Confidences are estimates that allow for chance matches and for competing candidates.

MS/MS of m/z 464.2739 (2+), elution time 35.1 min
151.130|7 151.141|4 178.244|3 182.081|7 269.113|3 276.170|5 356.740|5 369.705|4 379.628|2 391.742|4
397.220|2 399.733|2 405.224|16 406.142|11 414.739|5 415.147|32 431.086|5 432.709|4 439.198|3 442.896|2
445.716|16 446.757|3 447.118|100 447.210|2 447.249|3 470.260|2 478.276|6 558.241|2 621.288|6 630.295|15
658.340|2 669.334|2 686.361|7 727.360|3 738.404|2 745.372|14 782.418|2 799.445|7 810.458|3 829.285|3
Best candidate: KLGFINHV, highly likely
Precursor mass error: -0.6 ppm; Matched intensity: 7%; Protein's organism: Homo sapiens; Order taken from the database: G3-H7
Ions assigned: 799.445 -> y7, 686.361 -> y6, 810.458 -> b7, 782.418 -> y7-NH3, 669.334 -> y6-NH3, 397.220 -> b7-NH3++

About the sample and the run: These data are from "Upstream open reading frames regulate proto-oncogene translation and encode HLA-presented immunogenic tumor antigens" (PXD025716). Organism: Homo sapiens. Sample conditions: material: CD34-enriched hematopoietic progenitor cells from mobilized blood; clinical group: benign (no hematological malignancy); extract: HLA class I peptides (W6/32 immunoaffinity); method: nano-LC-MS/MS, Orbitrap Fusion Lumos, CID, positive. Protease digestion: not performed. The fragments were produced by CID.